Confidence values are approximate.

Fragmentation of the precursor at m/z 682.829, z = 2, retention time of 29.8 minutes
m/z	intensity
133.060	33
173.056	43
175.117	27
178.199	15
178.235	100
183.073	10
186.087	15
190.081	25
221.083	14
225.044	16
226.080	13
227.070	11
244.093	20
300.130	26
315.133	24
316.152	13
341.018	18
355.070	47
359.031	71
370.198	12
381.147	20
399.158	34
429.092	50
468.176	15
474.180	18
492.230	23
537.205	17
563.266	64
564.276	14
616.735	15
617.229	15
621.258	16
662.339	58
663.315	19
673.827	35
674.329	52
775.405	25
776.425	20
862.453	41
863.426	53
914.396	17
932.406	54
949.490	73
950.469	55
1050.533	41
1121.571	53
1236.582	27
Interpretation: QDATSSLVAGMER 99%
Mods: none
Elemental formula: C54H93N17O22S
Theoretical neutral mass: 1363.6402 Da
Share of listed intensity explained: 42%
Backbone bonds with an ion: 10 of 12
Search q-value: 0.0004
Measured neutral mass: 1363.643 Da
Labelled peaks: {"y1": 175.12, "b2-H2O": 226.08, "b2-NH3": 227.07, "b2": 244.09, "b3": 315.13, "b4-NH3": 399.16, "y4": 492.23, "y5": 563.27, "y6": 662.34, "p-H2O++": 673.83, "p-NH3++": 674.33, "y7": 775.41, "y8": 862.45, "y9": 949.49, "y10": 1050.53, "y11": 1121.57, "y12": 1236.58}

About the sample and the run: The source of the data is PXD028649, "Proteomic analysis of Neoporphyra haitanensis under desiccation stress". Source organism: Pyropia haitanensis. Freeze-dried thalli lysed in SDT buffer, acetone-precipitated, trypsin-digested, desalted; peptides fractionated and analysed by nano-LC (Easy-nLC 1200, PepMap C18) MS/MS on an Orbitrap Fusion Lumos; label-free quantification. Sample details: material: thalli; treatment: hydrated (control). enzyme=trypsin. The measurements used Orbitrap Fusion Lumos as the mass spectrometer and HCD for fragmentation.